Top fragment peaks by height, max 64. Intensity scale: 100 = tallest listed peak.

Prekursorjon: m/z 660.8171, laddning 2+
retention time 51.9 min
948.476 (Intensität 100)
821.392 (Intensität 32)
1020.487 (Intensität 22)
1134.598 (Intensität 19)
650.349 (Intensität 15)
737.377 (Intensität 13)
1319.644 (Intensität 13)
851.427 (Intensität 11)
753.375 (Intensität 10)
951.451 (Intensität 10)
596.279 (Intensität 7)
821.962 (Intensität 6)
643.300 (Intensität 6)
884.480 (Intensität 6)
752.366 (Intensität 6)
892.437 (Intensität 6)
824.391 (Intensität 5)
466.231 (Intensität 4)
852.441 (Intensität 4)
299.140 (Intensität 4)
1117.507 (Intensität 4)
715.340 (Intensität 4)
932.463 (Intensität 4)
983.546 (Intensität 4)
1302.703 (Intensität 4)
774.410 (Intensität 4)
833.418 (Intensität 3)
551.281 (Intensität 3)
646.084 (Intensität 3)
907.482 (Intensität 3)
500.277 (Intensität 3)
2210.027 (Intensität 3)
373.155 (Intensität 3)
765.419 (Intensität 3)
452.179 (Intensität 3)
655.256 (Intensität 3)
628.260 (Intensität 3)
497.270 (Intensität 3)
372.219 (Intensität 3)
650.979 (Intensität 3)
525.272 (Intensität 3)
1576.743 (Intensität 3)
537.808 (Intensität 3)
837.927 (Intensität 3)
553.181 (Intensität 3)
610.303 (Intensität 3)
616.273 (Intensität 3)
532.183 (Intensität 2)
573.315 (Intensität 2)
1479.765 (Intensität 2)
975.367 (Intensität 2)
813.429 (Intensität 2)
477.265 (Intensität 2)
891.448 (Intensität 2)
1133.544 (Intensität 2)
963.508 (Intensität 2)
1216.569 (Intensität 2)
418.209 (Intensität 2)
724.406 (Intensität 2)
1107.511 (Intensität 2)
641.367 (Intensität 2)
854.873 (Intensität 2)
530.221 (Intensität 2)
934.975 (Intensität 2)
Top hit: EGWPNSPYGVSK (prob. 0.90)
Modified residues: none; Formula: C60H85N15O19; Calculated mass: 1319.6146 Da; Mass error: +3.8 ppm; Source protein: Carbonyl reductase [NADPH] 3 (CBR3, O75828); Protein's organism: Homo sapiens; Observed mass: 1319.620 Da; Order taken from the database: E1-W3, P7-K12
Ions assigned: y4-H2O = 372.219, b3 = 373.155, y9-NH3(2+) = 466.231, int PNSPYG = 616.273, y6 = 650.349, y7 = 737.377, y8-H2O = 833.418, y8 = 851.427, y9 = 948.476

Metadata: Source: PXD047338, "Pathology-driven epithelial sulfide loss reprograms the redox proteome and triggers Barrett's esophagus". The biological source of the sample is Homo sapiens. Sample conditions: material: esophageal biopsy. Proteolytic enzyme: trypsin. The mass spectrometer was timsTOF Pro 2.